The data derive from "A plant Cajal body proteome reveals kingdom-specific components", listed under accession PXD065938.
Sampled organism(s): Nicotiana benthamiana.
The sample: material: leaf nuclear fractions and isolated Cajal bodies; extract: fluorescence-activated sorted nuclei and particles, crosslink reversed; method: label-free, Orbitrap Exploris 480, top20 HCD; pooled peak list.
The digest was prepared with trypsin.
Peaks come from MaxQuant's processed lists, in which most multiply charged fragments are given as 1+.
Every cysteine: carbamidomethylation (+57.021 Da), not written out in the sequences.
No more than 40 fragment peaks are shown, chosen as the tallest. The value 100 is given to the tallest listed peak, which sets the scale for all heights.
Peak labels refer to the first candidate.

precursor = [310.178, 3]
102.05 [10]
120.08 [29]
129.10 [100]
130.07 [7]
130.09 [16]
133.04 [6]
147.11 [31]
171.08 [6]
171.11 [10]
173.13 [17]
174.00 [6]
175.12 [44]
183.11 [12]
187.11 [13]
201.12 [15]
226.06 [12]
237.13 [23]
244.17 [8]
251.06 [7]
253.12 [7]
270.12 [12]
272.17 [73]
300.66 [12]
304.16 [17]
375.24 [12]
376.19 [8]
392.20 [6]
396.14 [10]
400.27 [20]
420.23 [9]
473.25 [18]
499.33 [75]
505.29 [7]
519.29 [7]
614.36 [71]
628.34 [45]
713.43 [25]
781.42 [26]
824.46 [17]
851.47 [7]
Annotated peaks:
y1 +R	175.12
y2 +P	272.17
y3 +K	400.27
y4 +V	499.33
y5 +D	614.36
y6 +V	713.43
Best candidate: NTVDVKPR
Probability: 99%
Backbone bonds with an ion: 6 of 7
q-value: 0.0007